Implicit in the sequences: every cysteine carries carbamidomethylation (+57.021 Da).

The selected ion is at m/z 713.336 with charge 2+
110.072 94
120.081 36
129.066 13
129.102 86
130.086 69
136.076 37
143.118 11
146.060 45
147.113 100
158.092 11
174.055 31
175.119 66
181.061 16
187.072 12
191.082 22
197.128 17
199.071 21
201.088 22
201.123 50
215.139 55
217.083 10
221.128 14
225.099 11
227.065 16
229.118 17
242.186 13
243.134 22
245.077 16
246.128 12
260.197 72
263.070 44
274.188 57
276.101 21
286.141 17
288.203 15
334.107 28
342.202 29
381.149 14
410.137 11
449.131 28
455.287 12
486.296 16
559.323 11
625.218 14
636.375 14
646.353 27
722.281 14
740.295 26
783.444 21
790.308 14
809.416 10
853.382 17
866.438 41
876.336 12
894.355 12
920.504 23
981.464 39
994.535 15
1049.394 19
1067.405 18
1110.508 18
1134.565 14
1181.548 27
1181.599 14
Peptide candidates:
  EDSSSHFSW(kyn)VLK	0.90
Formula: C63H92N16O22; Theoretical neutral mass: 1424.6572 Da; Protein: Protein phosphatase 1B (LOC118275876, A0A2H1V8M8); Measured neutral mass: 1424.657 Da
Identified fragments: 147.113 is y1 | 110.072 is immonium H | 129.102 is y1-H2O | 260.197 is y2 | 130.086 is y1-NH3 | 120.081 is immonium F | 920.504 is y7 | 783.444 is y6 | 1049.394 is b9-H2O | 1067.405 is b9 | 245.077 is b2 | 227.065 is b2-H2O | 1181.599 is y10 | 625.218 is b6-H2O | 636.375 is y5 | 790.308 is b7 | 242.186 is y2-H2O | 217.083 is a2

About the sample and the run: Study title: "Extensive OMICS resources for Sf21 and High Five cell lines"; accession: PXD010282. Organisms in this study: Spodoptera frugiperda and Trichoplusia ni. Recorded for this sample: strain: Sf21; material: cells; extract: tryptic peptides, high pH reversed-phase prefractionated; method: MaxQuant Andromeda peak list, HCD FTMS. Digestion: trypsin. The software merged each recognised isotope cluster into one peak at charge 1.